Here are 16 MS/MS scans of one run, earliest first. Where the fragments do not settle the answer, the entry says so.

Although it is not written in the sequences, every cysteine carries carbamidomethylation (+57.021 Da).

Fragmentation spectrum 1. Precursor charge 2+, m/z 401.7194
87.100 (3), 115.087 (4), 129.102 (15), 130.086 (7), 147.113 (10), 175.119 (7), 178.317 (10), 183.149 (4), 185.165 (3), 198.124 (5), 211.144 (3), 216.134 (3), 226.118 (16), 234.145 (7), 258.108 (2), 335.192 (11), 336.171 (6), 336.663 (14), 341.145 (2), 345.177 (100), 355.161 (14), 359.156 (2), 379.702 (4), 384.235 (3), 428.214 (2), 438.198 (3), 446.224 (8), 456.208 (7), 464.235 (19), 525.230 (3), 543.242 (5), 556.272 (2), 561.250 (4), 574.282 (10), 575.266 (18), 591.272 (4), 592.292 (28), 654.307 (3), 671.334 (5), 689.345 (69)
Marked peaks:
ion	m/z
y(1)	147.113
y(2)	234.145
y(3)	335.192
y(4)	464.235
y(5)	592.292
y(6)	689.345
y(6)++	345.177
b(2)	211.144
y(1)-H2O	129.102
y(1)-NH3	130.086
y(2)-H2O	216.134
y(4)-H2O	446.224
y(5)-H2O	574.282
y(5)-NH3	575.266
y(6)-H2O	671.334
y(6)-H2O++	336.171
y(6)-NH3++	336.663
a(2)	183.149
internal-PQ-CO	198.124
internal-PQ	226.118
internal-QE	258.108
internal-QET-H2O	341.145
internal-PQE	355.161
internal-QET	359.156
internal-PQET	456.208
internal-PQETS	543.242
Likeliest peptide: IPQETSK
Confidence: high, 99%
Modified residues: none | Mass error: +1.3 ppm | Matched intensity: 87% | Order not fixed by the main ion series: none

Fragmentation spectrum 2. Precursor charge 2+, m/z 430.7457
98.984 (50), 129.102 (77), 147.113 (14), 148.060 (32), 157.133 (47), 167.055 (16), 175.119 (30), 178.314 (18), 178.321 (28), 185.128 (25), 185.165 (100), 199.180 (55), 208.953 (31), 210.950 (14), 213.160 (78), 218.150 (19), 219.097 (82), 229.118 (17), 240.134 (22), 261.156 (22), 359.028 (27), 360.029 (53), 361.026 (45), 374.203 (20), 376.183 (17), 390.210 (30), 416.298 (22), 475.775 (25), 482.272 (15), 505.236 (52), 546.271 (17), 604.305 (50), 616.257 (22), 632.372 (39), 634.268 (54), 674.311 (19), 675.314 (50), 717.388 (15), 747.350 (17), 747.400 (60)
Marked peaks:
ion	m/z
y(1)	175.119
y(3)	416.298
y(5)	632.372
y(6)	747.400
y(6)++	374.203
b(2)	229.118
Likeliest peptide: IDTDKIR
Confidence: fairly high, 90%
Modified residues: none | Mass error: +0.6 ppm | Matched intensity: 13% | Order not fixed by the main ion series: T3-D4, K5-I6

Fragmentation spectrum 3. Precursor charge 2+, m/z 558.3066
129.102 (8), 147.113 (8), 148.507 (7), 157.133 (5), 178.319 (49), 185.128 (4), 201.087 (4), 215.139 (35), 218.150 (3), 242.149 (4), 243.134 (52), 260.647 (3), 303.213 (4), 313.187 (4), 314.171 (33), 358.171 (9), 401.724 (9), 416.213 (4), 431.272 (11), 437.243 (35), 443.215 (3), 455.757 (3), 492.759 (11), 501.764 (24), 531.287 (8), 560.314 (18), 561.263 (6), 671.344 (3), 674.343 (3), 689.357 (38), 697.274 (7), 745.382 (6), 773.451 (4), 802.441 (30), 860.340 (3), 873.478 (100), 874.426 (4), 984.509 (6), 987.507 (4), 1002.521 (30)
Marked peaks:
ion	m/z
y(1)	147.113
y(2)	303.213
y(3)	431.272
y(4)	560.314
y(5)	689.357
y(6)	802.441
y(6)++	401.724
y(7)	873.478
y(7)++	437.243
y(8)	1002.521
y(8)++	501.764
b(2)	243.134
b(3)	314.171
y(1)-H2O	129.102
y(5)-H2O	671.344
y(8)-H2O	984.509
y(8)-H2O++	492.759
a(2)	215.139
internal-AL-CO	157.133
internal-AL	185.128
internal-EA	201.087
internal-EALE	443.215
Likeliest peptide: IEALEEQRK
Confidence: high, 99%
Modified residues: none | Mass error: +0.4 ppm | Matched intensity: 78% | Order not fixed by the main ion series: none

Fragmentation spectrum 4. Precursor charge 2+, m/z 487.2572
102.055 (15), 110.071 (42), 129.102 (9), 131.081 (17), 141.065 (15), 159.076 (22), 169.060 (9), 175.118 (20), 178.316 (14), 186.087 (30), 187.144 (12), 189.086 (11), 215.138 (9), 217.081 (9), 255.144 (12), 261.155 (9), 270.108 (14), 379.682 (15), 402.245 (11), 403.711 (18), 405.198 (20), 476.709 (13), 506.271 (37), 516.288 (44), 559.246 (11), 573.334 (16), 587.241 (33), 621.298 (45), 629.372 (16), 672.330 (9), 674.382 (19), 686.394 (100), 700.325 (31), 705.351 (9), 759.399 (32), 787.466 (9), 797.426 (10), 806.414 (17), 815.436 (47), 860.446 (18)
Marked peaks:
ion	m/z
y(1)	175.118
y(3)	402.245
y(4)	516.288
y(5)	629.372
y(6)	686.394
y(7)	815.436
b(2)	159.076
y(7)-H2O	797.426
b(2)-H2O	141.065
b(3)-H2O	270.108
a(2)	131.081
Imm-E	102.055
Likeliest peptide: ASEGLNNLR
Confidence: high, 99%
Modified residues: none | Mass error: +1.0 ppm | Matched intensity: 39% | Order not fixed by the main ion series: A1-S2, N7-L8
Likely co-fragmented peptide: ADRDELHDYAPR, charge 3, m/z 486.56; its peaks: y(4) 506.271, b(5) 587.241, y(5) 621.298, b(6) 700.325

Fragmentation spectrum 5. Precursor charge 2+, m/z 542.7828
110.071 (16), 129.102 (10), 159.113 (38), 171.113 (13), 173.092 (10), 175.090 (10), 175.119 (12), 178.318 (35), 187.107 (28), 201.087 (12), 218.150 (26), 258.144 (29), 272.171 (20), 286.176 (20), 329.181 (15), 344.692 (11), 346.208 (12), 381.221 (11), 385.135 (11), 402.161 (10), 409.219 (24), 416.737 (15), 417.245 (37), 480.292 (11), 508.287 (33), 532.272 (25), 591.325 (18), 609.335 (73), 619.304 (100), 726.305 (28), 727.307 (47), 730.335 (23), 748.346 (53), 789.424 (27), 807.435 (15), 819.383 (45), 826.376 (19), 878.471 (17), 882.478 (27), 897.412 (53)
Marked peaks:
ion	m/z
y(1)	175.119
y(8)	882.478
y(7)-H2O	807.435
a(2)	175.090
Imm-H	110.071
Likeliest peptide: AMGAEVHITR
Confidence: low, 60%
Close rivals: something unlisted (low, 40%)

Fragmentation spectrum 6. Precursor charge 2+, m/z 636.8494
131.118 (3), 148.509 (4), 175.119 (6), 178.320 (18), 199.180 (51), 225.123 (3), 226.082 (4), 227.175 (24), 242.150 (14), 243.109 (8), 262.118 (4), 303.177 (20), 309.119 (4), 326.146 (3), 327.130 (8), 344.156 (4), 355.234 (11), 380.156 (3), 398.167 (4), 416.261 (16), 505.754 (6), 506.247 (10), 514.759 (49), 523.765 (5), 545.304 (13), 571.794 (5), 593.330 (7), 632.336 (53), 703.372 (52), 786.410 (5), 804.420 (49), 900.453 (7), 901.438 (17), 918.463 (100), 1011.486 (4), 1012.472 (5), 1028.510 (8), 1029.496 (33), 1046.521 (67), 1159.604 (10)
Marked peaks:
ion	m/z
y(1)	175.119
y(3)	303.177
y(4)	416.261
y(5)	545.304
y(6)	632.336
y(7)	703.372
y(8)	804.420
y(9)	918.463
y(10)	1046.521
y(10)++	523.765
y(11)	1159.604
b(2)	227.175
b(3)	355.234
y(8)-H2O	786.410
y(9)-H2O	900.453
y(9)-NH3	901.438
y(10)-H2O	1028.510
y(10)-NH3	1029.496
y(10)-H2O++	514.759
y(11)-NH3++	571.794
a(2)	199.180
internal-LQ	242.150
internal-QN	243.109
internal-QNT-H2O	326.146
internal-QNT	344.156
Likeliest peptide: ILQNTASEIGAR
Confidence: high, 99%
Modified residues: none | Mass error: +0.7 ppm | Matched intensity: 88% | Order not fixed by the main ion series: G10-A11

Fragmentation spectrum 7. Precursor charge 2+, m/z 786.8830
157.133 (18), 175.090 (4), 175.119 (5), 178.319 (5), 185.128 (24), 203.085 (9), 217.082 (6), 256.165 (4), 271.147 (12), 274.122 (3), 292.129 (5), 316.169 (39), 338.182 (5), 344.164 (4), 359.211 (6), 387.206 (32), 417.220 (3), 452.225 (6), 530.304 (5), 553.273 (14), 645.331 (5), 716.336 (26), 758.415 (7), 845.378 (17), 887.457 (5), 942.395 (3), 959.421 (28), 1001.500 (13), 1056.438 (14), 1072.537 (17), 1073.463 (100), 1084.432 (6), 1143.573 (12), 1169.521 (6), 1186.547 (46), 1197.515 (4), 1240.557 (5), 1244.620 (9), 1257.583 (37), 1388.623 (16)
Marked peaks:
ion	m/z
y(1)	175.119
y(2)	338.182
y(3)	452.225
y(4)	553.273
y(5)	716.336
y(6)	845.378
y(7)	959.421
y(8)	1073.463
y(9)	1186.547
y(10)	1257.583
y(11)	1388.623
b(2)	185.128
b(3)	316.169
b(4)	387.206
y(7)-NH3	942.395
y(8)-NH3	1056.438
y(9)-NH3	1169.521
y(10)-NH3	1240.557
a(2)	157.133
a(4)	359.211
internal-MA-CO	175.090
internal-MA	203.085
Likeliest peptide: ALMAINNEYTNYR
Confidence: fairly high, 90%
Modified residues: none | Mass error: +7.1 ppm | Matched intensity: 79% | Order not fixed by the main ion series: A1-L2
Likely co-fragmented peptide: SELTAANELDLANGR, charge 2, m/z 787.40; its peaks: b(2) 217.082, y(4) 417.220, y(5) 530.304, y(6) 645.331, y(7) 758.415, y(8) 887.457, y(9) 1001.500, y(10) 1072.537, y(11) 1143.573, y(12) 1244.620

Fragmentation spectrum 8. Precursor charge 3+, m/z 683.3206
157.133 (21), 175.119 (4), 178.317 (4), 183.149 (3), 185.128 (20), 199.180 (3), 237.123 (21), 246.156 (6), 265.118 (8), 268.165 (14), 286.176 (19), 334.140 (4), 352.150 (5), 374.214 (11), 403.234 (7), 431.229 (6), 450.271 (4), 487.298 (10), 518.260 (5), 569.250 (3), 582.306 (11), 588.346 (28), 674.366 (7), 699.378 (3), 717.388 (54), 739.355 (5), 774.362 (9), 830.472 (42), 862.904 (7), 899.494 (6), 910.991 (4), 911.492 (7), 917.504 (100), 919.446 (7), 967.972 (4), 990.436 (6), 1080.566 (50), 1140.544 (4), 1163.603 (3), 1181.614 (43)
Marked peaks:
ion	m/z
y(7)	774.362
y(9)	990.436
Likeliest peptide: QEPFENVTIDTPEESQGK
Confidence: low, 60%
Close rivals: something unlisted (low, 40%)
Likely co-fragmented peptide: ALTYSLETLQAR, charge 2, m/z 683.37; its peaks: y(1) 175.119, b(2) 185.128, y(2) 246.156, b(3) 286.176, y(3) 374.214, y(4) 487.298, y(5) 588.346, y(6) 717.388, y(7) 830.472, y(8) 917.504, y(9) 1080.566, y(10) 1181.614

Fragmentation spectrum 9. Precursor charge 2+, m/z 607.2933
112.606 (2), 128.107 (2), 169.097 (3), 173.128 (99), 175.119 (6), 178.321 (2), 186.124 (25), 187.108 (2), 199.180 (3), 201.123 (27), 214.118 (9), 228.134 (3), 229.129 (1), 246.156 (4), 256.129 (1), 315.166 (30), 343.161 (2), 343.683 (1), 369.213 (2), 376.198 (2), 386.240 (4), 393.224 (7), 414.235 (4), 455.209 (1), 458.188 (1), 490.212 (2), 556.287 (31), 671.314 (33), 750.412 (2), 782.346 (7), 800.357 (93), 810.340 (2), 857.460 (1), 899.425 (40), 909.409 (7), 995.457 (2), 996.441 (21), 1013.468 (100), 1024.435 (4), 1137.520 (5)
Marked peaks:
ion	m/z
y(1)	175.119
y(2)	246.156
y(3)	393.224
y(4)	556.287
y(5)	671.314
y(6)	800.357
y(7)	899.425
y(8)	1013.468
b(2)	201.123
b(3)	315.166
b(4)	414.235
y(2)-NH3	229.129
y(3)-NH3	376.198
y(6)-H2O	782.346
y(8)-H2O	995.457
y(8)-NH3	996.441
a(2)	173.128
a(4)	386.240
internal-NV-CO	186.124
internal-NV	214.118
internal-IN	228.134
internal-NVE	343.161
internal-NVED	458.188
Likeliest peptide: SINVEDYFAR
Confidence: fairly high, 90%
Modified residues: none | Mass error: -4.5 ppm | Matched intensity: 93% | Order not fixed by the main ion series: S1-I2

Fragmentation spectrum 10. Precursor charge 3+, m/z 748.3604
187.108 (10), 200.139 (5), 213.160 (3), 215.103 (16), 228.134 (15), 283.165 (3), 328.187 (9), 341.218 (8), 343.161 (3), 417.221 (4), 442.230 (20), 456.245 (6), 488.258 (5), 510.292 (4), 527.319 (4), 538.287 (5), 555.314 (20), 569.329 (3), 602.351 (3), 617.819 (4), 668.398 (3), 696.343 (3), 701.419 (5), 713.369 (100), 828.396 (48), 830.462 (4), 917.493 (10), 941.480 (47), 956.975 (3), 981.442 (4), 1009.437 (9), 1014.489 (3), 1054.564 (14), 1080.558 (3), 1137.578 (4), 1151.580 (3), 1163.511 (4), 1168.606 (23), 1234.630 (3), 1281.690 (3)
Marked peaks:
ion	m/z
y(5)	602.351
y(6)	701.419
y(7)	830.462
y(8)	917.493
y(9)	1080.558
y(10)	1137.578
y(11)	1234.630
y(11)++	617.819
y(16)++	956.975
y(17)++	1014.489
b(9)	1009.437
b(11)	1163.511
a(9)	981.442
Likeliest peptide: AGSDFDRPYPGYSEVDNLLK
Confidence: fairly high, 90%
Modified residues: none | Mass error: +2.3 ppm | Matched intensity: 13% | Order not fixed by the main ion series: A1-S3, F5-Y9, D16-K20

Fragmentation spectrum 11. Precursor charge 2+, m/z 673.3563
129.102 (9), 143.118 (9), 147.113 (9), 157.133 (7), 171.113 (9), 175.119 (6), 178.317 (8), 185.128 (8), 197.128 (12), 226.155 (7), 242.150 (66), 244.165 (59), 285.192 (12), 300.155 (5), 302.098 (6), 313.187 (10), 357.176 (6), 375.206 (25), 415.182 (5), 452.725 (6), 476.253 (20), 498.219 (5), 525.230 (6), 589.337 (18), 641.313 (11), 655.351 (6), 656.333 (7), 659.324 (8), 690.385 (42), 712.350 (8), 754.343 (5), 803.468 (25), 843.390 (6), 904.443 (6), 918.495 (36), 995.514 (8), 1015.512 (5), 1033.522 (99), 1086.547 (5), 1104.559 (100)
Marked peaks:
ion	m/z
y(1)	147.113
y(2)	244.165
y(3)	375.206
y(4)	476.253
y(5)	589.337
y(6)	690.385
y(7)	803.468
y(8)	918.495
y(9)	1033.522
y(10)	1104.559
b(3)	242.150
b(4)	313.187
y(1)-H2O	129.102
y(2)-H2O	226.155
y(9)-H2O	1015.512
y(10)-H2O	1086.547
b(6)-H2O	525.230
a(4)	285.192
internal-GL-CO	143.118
internal-LA-CO	157.133
internal-GL	171.113
internal-LA	185.128
internal-LAD	300.155
internal-ADD	302.098
internal-GLAD	357.176
internal-LADD	415.182
Likeliest peptide: AGLADDLTLTMPK
Confidence: high, 99%
Modified residues: none | Mass error: +1.6 ppm | Matched intensity: 86% | Order not fixed by the main ion series: A1-L3

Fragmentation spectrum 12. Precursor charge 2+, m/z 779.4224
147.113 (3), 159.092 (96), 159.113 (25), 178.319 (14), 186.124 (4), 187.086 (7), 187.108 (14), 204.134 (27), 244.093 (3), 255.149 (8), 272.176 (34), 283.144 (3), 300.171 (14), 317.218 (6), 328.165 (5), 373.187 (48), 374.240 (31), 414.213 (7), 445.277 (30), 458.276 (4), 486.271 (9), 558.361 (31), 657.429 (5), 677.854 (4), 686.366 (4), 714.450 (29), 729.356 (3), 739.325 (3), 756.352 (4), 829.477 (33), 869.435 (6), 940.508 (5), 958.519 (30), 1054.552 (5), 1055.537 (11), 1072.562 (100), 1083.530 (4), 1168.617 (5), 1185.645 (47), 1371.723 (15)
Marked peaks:
ion	m/z
y(1)	147.113
y(2)	204.134
y(3)	317.218
y(4)	374.240
y(5)	445.277
y(6)	558.361
y(7)	657.429
y(8)	714.450
y(9)	829.477
y(10)	958.519
y(11)	1072.562
y(12)	1185.645
y(13)	1371.723
y(13)++	686.366
b(2)	187.108
b(3)	373.187
b(4)	486.271
b(6)	729.356
y(2)-H2O	186.124
y(10)-H2O	940.508
y(11)-H2O	1054.552
y(11)-NH3	1055.537
y(12)-NH3	1168.617
y(13)-NH3++	677.854
a(2)	159.113
a(4)	458.276
internal-NE	244.093
internal-WL-CO	272.176
internal-WL	300.171
internal-WLN	414.213
Imm-W	159.092
Likeliest peptide: SVWLNEDGVLAGIGK
Confidence: fairly high, 90%
Modified residues: none | Mass error: +6.7 ppm | Matched intensity: 92% | Order not fixed by the main ion series: S1-V2

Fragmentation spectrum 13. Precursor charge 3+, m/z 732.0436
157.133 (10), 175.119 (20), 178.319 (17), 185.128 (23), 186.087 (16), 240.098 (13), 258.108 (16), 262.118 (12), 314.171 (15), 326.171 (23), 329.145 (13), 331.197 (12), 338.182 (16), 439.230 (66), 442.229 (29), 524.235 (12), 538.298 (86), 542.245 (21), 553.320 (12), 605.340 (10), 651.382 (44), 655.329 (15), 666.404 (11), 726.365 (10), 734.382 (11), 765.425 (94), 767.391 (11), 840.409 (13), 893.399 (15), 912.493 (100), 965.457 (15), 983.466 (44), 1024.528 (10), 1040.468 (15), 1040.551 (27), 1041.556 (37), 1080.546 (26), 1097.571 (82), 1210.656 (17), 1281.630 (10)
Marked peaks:
ion	m/z
y(1)	175.119
y(4)	553.320
y(5)	666.404
y(8)	1041.556
b(8)	893.399
b(9)	1040.468
y(8)-NH3	1024.528
parent-NH3+++	726.365
Likeliest peptide: KGDYDSINFINNFLHQIR
Confidence: medium, 65%
Close rivals: KGDYDSLNFINNFLHQIR (very low, 25%)
Likely co-fragmented peptide: IAEQPLDSELGQFNLVTYR, charge 3, m/z 731.71; its peaks: b(2) 185.128, b(3) 314.171, y(2) 338.182, y(3) 439.230, b(4) 442.229, y(4) 538.298, y(5) 651.382, y(6) 765.425, b(7) 767.391, y(7) 912.493, b(9) 983.466, y(8) 1040.551, y(9) 1097.571, y(10) 1210.656, b(12) 1281.630

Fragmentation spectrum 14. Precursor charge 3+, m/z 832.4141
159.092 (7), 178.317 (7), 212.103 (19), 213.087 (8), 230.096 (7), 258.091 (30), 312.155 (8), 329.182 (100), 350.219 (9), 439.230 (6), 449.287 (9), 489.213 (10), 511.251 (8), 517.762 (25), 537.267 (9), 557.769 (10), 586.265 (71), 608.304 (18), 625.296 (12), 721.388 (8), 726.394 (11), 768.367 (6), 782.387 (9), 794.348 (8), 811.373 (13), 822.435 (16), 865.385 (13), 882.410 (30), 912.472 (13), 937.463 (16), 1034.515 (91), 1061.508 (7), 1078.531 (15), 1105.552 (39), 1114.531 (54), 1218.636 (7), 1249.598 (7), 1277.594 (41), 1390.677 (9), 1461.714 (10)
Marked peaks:
ion	m/z
y(4)	537.267
y(5)	608.304
y(6)	721.388
y(7)	822.435
y(8)	937.463
y(9)	1034.515
y(9)++	517.762
y(10)	1105.552
y(11)	1218.636
b(3)	350.219
b(4)	449.287
b(6)	726.394
b(7)	912.472
b(9)	1114.531
b(9)++	557.769
b(10)	1277.594
b(11)	1390.677
b(12)	1461.714
a(10)	1249.598
internal-PD	213.087
Imm-W	159.092
Likeliest peptide: VLHVYNWSDYIAPDTIANFEK
Confidence: high, 99%
Modified residues: none | Mass error: +1.4 ppm | Matched intensity: 52% | Order not fixed by the main ion series: V1-H3, Y5-N6, S8-D9, N18-K21
Likely co-fragmented peptide: NPNLADWAPVPCPNV, charge 2, m/z 832.40; its peaks: b(2) 212.103, y(3) 329.182, b(4) 439.230, y(4) 489.213, y(5) 586.265, b(6) 625.296, y(7) 782.387, b(7) 811.373, b(8) 882.410, b(10) 1078.531

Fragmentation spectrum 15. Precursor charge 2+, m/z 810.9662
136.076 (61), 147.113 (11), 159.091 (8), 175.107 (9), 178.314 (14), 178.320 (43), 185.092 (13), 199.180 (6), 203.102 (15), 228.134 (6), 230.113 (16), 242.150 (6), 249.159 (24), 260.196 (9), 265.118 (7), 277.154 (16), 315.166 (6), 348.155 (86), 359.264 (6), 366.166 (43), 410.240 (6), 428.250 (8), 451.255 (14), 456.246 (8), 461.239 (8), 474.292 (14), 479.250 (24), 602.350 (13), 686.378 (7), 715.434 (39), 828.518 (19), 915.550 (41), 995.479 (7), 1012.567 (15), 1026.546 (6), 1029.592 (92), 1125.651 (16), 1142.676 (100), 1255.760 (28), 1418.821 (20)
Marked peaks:
ion	m/z
y(1)	147.113
y(2)	260.196
y(3)	359.264
y(4)	474.292
y(5)	602.350
y(6)	715.434
y(7)	828.518
y(8)	915.550
y(9)	1029.592
y(10)	1142.676
y(11)	1255.760
y(12)	1418.821
b(2)	203.102
b(3)	366.166
b(4)	479.250
y(9)-NH3	1012.567
y(10)-NH3	1125.651
b(2)-H2O	185.092
b(3)-H2O	348.155
b(4)-H2O	461.239
a(2)	175.107
a(4)	451.255
internal-LN	228.134
internal-LQ	242.150
internal-YI-CO	249.159
internal-TY	265.118
internal-YI	277.154
internal-LNS	315.166
internal-ILNS	428.250
internal-LQDV	456.246
Imm-Y	136.076
Likeliest peptide: TTYILNSILQDVIK
Confidence: high, 99%
Modified residues: none | Mass error: +2.7 ppm | Matched intensity: 87% | Order not fixed by the main ion series: none

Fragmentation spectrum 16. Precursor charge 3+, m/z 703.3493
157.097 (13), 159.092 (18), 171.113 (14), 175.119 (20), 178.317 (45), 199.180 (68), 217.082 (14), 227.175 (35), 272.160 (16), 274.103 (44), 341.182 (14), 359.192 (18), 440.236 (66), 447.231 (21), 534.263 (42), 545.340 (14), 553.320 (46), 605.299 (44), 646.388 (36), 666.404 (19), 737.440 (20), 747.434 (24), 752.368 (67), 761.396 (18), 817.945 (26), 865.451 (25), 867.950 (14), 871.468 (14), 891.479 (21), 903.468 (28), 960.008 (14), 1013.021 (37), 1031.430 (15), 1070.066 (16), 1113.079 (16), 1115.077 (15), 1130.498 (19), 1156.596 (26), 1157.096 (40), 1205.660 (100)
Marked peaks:
ion	m/z
y(1)	175.119
y(4)	447.231
y(5)	534.263
y(6)	605.299
y(7)	752.368
y(8)	865.451
b(9)	1031.430
b(10)	1130.498
Imm-W	159.092
Likeliest peptide: LAWSEVDDDVLLFASGQSR
Confidence: high, 98%
Modified residues: none | Mass error: +1.8 ppm | Matched intensity: 23% | Order not fixed by the main ion series: L1-D9, G16-S18
Likely co-fragmented peptide: ILTGLSSIDQFSDVKPELEALLGAHR, charge 4, m/z 703.13; its peaks: b(2) 227.175, y(4) 440.236, y(5) 553.320, y(6) 666.404, y(7) 737.440, y(11) 1205.660

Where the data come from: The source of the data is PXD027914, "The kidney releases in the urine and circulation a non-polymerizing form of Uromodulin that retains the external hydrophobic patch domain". The peptides result from digestion with trypsin. Fragmentation | HCD.